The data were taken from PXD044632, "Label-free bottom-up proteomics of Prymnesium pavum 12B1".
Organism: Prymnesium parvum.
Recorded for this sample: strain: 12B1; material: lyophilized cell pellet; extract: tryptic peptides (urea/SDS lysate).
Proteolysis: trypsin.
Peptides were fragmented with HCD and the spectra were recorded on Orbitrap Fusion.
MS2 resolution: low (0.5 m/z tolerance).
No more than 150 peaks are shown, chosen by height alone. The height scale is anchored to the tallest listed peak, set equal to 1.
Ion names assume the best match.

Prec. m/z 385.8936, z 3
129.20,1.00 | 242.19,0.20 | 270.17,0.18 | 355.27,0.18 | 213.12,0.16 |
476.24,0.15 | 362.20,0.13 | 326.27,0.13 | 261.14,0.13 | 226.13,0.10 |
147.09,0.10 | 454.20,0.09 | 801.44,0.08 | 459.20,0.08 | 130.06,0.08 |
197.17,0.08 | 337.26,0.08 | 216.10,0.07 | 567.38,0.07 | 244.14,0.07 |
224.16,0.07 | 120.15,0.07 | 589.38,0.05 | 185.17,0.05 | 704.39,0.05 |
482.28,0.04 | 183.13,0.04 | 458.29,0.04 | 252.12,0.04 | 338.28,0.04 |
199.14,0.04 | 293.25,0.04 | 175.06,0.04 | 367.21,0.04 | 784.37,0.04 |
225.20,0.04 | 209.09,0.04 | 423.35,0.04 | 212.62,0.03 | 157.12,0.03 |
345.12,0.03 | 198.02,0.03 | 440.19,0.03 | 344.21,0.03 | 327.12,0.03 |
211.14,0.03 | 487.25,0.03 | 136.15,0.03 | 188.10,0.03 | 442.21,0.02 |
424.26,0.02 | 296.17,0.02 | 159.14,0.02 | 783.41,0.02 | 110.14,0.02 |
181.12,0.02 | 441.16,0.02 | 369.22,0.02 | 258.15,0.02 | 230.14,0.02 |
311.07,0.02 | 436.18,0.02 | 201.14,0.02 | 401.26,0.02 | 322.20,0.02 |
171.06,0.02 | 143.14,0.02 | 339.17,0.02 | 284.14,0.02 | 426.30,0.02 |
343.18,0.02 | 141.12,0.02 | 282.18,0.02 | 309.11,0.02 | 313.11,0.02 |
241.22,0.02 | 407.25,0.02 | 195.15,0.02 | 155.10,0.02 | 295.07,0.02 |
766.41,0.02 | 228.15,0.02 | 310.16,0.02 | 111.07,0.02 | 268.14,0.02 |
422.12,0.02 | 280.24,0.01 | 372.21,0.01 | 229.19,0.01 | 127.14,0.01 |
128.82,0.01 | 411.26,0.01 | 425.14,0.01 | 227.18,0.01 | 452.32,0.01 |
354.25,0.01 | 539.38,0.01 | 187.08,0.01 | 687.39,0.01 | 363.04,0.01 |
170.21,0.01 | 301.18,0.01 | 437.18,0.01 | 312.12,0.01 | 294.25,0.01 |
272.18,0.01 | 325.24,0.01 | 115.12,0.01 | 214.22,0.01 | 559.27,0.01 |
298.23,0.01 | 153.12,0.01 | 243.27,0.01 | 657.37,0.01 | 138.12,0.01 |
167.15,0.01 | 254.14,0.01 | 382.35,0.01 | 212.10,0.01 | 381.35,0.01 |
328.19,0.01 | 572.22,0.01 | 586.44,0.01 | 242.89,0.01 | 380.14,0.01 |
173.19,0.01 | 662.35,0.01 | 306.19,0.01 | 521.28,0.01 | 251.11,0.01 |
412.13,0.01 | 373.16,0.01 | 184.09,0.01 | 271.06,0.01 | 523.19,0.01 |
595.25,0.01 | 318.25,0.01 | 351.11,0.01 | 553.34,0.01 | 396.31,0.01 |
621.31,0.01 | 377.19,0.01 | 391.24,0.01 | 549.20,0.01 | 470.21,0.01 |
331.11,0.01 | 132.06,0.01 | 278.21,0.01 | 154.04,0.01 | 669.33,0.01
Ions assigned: 147.09 y1+ +K; 261.14 y2+ +N; 362.20 y3+ +T; 476.24 y4+ +N; 589.38 y5+ +L; 704.39 y6+ +D; 801.44 y7+ +P; 242.19 b2+ +IK; 355.27 b3+ +L; 567.38 b5+ +PD; 129.20 y1-H2O+; 244.14 y2-NH3+; 459.20 y4-NH3+; 224.16 b2-H2O+; 337.26 b3-H2O+; 363.04 y3+ isotope
Call: IKLPDLNTNK
Conf.: very strong, 99%
Modified residues: none
Formula: C51H90N14O16
Mass error: -6.0 ppm
Intensity explained: 43%
Cleavages seen: 8 of 9
From protein: 50S ribosomal protein L11, chloroplastic (AB1Y20_006159, A0AB34J561)
Location: 166-175
Species: Prymnesium parvum
Measured neutral mass: 1154.659 Da